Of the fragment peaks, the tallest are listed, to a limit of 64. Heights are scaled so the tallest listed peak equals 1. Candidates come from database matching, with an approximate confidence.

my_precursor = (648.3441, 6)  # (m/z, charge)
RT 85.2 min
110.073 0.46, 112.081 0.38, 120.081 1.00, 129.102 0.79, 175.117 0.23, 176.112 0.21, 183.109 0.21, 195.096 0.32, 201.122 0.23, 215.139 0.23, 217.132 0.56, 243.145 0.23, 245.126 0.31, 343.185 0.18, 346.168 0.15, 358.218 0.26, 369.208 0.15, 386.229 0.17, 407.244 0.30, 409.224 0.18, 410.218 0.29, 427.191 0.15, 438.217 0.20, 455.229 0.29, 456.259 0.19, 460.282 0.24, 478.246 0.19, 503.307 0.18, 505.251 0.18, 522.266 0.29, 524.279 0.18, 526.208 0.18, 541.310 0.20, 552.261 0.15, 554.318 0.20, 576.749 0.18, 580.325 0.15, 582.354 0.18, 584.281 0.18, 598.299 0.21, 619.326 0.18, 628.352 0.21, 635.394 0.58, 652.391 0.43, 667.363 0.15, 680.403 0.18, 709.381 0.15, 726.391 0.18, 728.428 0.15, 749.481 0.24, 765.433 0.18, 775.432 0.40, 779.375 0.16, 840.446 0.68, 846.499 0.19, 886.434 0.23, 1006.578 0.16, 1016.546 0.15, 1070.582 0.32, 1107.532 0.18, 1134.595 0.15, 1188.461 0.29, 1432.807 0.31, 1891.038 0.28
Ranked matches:
  KGSIPGSVNIPFTDISDEHGFVRPAEELKELIFSR, probability 60%
Observed mass: 3884.021 Da
Identified fragments: 120.08 imm. F, 840.45 b9, 635.39 y5, 110.07 imm. H, 1070.58 y18-NH3++, 245.13 y2-NH3, 1891.04 y16, 175.12 y1, 409.22 y3, 503.31 y8++, 369.21 b4-NH3, 709.38 b8-NH3

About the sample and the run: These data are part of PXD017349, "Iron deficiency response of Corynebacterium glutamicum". Organism of origin: Corynebacterium glutamicum ATCC 13032. Sample conditions: strain: ATCC 13032; genotype: wild type; material: cells; medium: glucose minimal medium; time: late exponential phase; treatment: regular iron; dose: 36 µM iron. For digestion, trypsin was used. Recorded on TripleTOF 6600.